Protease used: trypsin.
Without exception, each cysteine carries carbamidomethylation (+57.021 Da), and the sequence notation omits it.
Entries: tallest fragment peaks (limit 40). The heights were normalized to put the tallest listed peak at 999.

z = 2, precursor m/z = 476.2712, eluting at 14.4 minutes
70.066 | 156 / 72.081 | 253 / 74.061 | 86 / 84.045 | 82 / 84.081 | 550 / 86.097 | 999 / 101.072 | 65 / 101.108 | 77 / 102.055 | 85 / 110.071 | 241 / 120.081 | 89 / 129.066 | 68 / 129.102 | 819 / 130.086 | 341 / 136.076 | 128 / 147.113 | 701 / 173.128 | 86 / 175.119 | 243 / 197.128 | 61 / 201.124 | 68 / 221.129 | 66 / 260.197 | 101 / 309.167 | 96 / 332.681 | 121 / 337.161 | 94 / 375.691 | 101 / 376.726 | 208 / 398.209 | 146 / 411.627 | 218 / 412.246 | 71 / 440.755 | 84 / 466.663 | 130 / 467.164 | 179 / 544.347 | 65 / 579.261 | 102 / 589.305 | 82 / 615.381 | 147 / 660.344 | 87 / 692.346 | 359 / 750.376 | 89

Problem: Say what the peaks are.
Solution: y1 +K 147.11, y2 +I 260.20, y5 +GNL 544.35, y6 +A 615.38, y7^2 +H 376.73, y8^2 +A 412.25, y9^2 +G 440.76, b2 +AG 129.07, b4 +AH 337.16, b7 +AGN 579.26, b8 +L 692.35, y1-H2O 129.10, y1-NH3 130.09, a2 101.07, a4 309.17, immonium K-NH3 84.08, immonium L/I 86.10, immonium K 101.11, immonium H 110.07

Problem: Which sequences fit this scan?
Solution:
1) AGAHAGNLIK | 0.99